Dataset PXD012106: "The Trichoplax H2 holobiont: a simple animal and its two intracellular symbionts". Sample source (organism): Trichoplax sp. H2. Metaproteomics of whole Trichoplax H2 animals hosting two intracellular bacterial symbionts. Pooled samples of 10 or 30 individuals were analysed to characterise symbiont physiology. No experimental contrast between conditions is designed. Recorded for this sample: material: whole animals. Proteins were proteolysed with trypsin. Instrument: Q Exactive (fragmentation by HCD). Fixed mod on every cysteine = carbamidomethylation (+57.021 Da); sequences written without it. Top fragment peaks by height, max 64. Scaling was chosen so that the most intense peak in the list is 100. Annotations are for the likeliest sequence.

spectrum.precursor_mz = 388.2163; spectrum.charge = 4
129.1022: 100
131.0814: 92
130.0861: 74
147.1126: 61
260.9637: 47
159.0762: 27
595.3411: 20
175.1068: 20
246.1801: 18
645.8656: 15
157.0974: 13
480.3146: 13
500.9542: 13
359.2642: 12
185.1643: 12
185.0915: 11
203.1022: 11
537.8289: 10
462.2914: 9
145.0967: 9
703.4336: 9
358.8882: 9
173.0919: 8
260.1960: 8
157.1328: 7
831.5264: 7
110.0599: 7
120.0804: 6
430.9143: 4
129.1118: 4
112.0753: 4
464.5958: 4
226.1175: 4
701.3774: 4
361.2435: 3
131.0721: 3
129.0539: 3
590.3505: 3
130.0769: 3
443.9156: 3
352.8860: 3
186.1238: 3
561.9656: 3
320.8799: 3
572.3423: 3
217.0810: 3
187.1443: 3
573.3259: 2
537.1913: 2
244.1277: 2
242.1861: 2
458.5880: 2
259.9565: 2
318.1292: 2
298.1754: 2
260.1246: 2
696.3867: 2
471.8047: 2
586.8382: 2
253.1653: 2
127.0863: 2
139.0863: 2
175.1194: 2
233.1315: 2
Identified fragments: {"y1-H2O+": 129.10, "y1-NH3+": 130.09, "a2+": 131.08, "int AT-CO": 145.10, "y1+": 147.11, "b2+": 159.08, "int AT": 173.09, "int TT-CO": 175.11, "int TT-H2O": 185.09, "int TT": 203.10, "int TD": 217.08, "y2-H2O+": 242.19, "int DK": 244.13, "b3+": 260.12, "y2+": 260.20, "int TTD": 318.13, "y9+++": 358.89, "y3+": 361.24, "y11+++": 430.91, "y4+": 462.29, "y12+++": 464.60, "y8-NH3++": 471.80, "y8++": 480.31, "y9++": 537.83, "y5-H2O+": 572.34, "y5-NH3+": 573.33, "y5+": 590.35, "y10++": 595.34, "y11++": 645.87, "y12++": 696.39, "y6+": 703.43, "y7+": 831.53}
Proposed peptides:
1. SATTDDKKLQTTLK	confident, 99%
PTMs: none | Calculated monoisotopic mass: 1548.8359 Da | Precursor error: +0.1 ppm | Bond coverage: 12 of 13 | Protein match: Transcription factor BTF3 (TRIADDRAFT_64133, B3S3N5) | Location: 34-47 | Neutral mass: 1548.836 Da | Order taken from the database: S1-A2